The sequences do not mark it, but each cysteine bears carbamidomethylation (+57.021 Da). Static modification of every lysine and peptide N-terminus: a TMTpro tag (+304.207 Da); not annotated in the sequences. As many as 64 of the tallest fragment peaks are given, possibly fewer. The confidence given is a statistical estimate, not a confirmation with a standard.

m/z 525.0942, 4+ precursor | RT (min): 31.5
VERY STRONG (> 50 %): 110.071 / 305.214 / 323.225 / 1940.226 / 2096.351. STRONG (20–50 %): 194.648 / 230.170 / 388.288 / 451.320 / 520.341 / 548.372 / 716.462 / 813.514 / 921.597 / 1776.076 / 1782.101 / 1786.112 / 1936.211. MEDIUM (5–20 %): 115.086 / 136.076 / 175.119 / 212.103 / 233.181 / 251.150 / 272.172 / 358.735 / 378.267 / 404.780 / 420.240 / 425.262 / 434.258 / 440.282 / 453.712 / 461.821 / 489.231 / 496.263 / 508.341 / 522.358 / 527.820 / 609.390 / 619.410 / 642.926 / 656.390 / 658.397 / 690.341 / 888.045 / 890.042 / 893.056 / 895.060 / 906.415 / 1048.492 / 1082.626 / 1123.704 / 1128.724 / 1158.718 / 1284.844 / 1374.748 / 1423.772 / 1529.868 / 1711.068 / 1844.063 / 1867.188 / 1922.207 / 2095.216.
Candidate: DKKPPPAK
ID confidence: 0.90
Precursor error: +0.6 ppm | Bonds covered: 6 of 7 | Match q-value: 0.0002 | Protein match: Protein piccolo (Pclo, Q9JKS6) | Location: 975-982 | Measured neutral mass: 2096.348 Da
Marked peaks: tag ion = 305.21 | y4²⁺ = 358.74 | b1 = 420.24 | y1 = 451.32 | y2 = 522.36 | y3 = 619.41 | b3²⁺ = 642.93 | y4 = 716.46 | y5 = 813.51 | b3 = 1284.84

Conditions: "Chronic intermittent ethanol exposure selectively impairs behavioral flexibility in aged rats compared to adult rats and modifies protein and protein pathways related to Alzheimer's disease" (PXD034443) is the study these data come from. The material is from Rattus norvegicus. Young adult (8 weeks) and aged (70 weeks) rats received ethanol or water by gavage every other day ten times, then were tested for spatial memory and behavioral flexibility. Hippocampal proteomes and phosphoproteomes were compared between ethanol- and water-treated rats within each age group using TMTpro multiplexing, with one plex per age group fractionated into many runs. Conditions of this sample: material: hippocampus; time: young adult (8 weeks old at start); tmt mix: ethanol gavage and water gavage rats; fraction: 17. Digestion of the proteins employed trypsin. Run on Q Exactive HF.